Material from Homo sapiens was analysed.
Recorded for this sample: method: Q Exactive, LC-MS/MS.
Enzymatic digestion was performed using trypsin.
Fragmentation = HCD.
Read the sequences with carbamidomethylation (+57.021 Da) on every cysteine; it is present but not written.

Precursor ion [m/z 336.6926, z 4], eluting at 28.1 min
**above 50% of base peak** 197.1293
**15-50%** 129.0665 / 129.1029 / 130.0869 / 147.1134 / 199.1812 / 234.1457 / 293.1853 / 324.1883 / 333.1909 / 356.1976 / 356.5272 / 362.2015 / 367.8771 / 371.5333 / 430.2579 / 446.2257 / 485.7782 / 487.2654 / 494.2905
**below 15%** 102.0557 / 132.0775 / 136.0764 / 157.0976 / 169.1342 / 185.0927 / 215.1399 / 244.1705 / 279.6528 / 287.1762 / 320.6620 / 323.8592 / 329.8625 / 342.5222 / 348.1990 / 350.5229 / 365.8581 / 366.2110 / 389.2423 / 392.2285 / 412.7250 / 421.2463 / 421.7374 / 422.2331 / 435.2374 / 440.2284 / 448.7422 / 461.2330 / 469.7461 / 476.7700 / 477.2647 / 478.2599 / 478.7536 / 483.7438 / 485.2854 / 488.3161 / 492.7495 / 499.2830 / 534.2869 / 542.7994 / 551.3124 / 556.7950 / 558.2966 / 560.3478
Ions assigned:
* 102.06 = a1
* 129.10 = y1-H2O
* 130.09 = y1-NH3
* 147.11 = y1
* 215.14 = a2
* 244.17 = y4^2
* 287.18 = y7^3
* 329.86 = y8^3
* 367.88 = y9^3
* 430.26 = y7^2
* 485.29 = y8-H2O^2
* 485.78 = y8-NH3^2
* 494.29 = y8^2
* 542.80 = y9-NH3^2
* 551.31 = y9^2
Leading candidate: EINQTRDRLAK [very strong, 98%]
Modified residues: none; Formula: C55H98N20O19; Error: +7.1 ppm; Cleavages seen: 5 of 10; Protein: DNA repair protein RAD50 (RAD50, Q92878); Taxon: Homo sapiens; Precursor neutral mass: 1342.741 Da